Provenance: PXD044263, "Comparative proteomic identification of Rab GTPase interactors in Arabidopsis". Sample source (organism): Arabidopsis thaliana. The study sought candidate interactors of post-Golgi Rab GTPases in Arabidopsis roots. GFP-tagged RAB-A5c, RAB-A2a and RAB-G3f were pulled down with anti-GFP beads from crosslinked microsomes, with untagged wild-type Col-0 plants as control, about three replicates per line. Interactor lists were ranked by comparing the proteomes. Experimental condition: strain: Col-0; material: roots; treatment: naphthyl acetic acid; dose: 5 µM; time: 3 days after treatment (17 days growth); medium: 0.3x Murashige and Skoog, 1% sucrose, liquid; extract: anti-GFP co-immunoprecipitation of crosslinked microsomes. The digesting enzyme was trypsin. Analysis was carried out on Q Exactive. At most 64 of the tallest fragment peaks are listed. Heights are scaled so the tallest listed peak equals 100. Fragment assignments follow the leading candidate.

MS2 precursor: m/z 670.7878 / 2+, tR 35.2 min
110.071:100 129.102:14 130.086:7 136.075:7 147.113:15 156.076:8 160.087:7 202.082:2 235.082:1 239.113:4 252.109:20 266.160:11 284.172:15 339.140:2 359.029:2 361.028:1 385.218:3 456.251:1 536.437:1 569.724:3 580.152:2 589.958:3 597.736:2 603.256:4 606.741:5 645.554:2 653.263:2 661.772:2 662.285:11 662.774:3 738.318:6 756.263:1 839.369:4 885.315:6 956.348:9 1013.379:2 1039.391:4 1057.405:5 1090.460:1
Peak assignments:
147.113: y1
284.172: y2
385.218: y3
606.741: y10(2+)
1057.405: b9
597.736: b10(2+)
129.102: y1-H2O
130.086: y1-NH3
266.160: y2-H2O
1039.391: b9-H2O
239.113: int TH
110.071: immonium H
Rank 1: KSHEDDDETHK - 90%
PTMs: none; Precursor mass error: -2.2 ppm; Intensity explained: 62%; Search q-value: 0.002; Residues the ladder does not order: S2-E8